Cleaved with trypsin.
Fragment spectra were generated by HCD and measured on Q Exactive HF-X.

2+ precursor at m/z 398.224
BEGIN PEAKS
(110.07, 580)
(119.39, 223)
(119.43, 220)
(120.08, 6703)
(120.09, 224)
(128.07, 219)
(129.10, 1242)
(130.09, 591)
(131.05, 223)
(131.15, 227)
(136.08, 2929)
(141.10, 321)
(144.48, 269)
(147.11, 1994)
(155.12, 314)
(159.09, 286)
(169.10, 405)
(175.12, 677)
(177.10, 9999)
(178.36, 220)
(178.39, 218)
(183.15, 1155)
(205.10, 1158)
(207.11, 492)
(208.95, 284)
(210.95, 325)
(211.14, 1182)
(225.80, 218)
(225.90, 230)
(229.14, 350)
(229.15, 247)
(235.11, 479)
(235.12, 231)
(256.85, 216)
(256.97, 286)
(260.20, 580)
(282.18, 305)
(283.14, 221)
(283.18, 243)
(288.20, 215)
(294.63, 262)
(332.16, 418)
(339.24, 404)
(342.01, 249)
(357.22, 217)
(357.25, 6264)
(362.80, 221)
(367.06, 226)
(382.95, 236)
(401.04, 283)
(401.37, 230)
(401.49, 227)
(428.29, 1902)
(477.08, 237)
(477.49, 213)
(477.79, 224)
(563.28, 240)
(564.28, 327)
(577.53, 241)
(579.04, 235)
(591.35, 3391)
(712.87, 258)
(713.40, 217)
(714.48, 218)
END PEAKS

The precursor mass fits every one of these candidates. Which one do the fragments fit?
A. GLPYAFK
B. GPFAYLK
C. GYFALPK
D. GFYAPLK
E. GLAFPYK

D
b and y ions matched to peaks: 1 for A, 2 for B, 3 for C, 6 for D and 1 for E.

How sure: high, 98%
Peaks accounted for: 120.08 imm F | 129.10 y(1)-H2O | 130.09 y(1)-NH3 | 136.08 imm Y | 141.10 internal AP-CO | 147.11 y(1) | 169.10 internal AP | 177.10 a(2) | 183.15 internal PL-CO | 205.10 b(2) | 207.11 internal YA-CO | 211.14 internal PL | 235.11 internal YA | 260.20 y(2) | 282.18 internal APL | 332.16 internal YAP | 339.24 y(3)-H2O | 357.25 y(3) | 428.29 y(4) | 591.35 y(5)